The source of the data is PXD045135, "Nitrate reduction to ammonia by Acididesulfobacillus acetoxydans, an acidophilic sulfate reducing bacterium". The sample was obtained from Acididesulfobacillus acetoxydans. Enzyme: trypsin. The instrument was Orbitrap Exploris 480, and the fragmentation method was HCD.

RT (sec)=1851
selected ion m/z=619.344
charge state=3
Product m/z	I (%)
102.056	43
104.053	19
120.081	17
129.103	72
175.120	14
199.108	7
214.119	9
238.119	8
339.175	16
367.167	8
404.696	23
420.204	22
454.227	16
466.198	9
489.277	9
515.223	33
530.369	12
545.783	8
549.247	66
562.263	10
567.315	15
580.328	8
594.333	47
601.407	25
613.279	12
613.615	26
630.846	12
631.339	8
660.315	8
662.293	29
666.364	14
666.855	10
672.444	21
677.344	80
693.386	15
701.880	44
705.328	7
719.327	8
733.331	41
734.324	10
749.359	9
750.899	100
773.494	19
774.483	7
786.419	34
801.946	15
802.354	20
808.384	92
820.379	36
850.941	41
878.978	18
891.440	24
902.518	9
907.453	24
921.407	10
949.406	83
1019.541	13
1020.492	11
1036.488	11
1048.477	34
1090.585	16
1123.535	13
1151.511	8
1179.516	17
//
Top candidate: VGPTVAAAVAKAAMESGVAR
Certainty: 99%
Modified residues: none
Share of listed intensity explained: 23%
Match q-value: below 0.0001
Protein match: Malate dehydrogenase (Oxaloacetate-decarboxylating) (DEACI_2825, A0A8S0XCG2)
Residues: 371-390
Taxon: Acididesulfobacillus acetoxydans
Order not shown by the fragments: T4-V5, A8-V9, M14-E15, S16-A19
Labelled peaks: {"102.056": "imm E", "104.053": "imm M", "129.103": "a2", "175.120": "y1", "489.277": "y5", "545.783": "y11(2+)", "567.315": "y18(3+)", "630.846": "y13(2+)", "666.364": "y14(2+)", "701.880": "y15(2+)", "749.359": "y7", "801.946": "y17(2+)", "878.978": "y19(2+)", "891.440": "y9", "1019.541": "y10", "1090.585": "y11"}
Probably co-isolated: RQDDFASEVMKEMNR, charge 3, m/z 619.29; its peaks: y3 420.204, b4 515.223, y4 549.247, b5 662.293, y5 677.344, b6 733.331, y6 808.384, y7 907.453, b8 949.406, b9 1048.477, y9 1123.535, b10 1179.516